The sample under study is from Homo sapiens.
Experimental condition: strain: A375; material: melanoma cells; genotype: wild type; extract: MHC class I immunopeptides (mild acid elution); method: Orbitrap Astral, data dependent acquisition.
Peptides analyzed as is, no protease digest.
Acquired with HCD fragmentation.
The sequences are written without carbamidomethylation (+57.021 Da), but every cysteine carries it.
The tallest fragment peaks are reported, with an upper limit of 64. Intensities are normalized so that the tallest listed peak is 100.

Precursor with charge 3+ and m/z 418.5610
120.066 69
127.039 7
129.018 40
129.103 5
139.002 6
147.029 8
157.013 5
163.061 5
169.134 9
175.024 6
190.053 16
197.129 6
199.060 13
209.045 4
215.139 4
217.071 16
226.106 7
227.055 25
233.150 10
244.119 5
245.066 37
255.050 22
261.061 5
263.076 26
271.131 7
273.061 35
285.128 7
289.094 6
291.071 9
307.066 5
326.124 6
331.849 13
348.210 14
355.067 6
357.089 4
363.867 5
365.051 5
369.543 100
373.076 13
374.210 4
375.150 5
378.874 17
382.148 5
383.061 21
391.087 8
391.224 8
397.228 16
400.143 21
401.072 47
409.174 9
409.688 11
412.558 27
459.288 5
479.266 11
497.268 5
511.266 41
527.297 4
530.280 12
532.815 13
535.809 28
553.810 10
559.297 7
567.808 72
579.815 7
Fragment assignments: [(120.066, "y1 +T"), (233.150, "y2 +L"), (532.815, "y9++"), (190.053, "b1 +[Acetyl]-M[Oxidation]"), (285.128, "b4++ +NKH"), (511.266, "b8++"), (567.808, "b9++ +L"), (215.139, "y2-H2O"), (559.297, "b9-NH3++"), (397.228, "prec-CH4SO+++"), (412.558, "prec-H2O+++")]
ID: [Acetyl]-M[Oxidation]NKHQKPVLT [90%]
Mods: acetylation on the N-terminus and oxidation on M1
Chemical formula: C54H92N16O16S
Share of listed intensity explained: 28%
Bond coverage: 4 of 9
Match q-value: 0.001
From protein: eIF5-mimic protein 1 (BZW2, Q9Y6E2)
Taxon: Homo sapiens
Observed mass: 1252.661 Da
Order not fixed by the main ion series: N2-H4, Q5-V8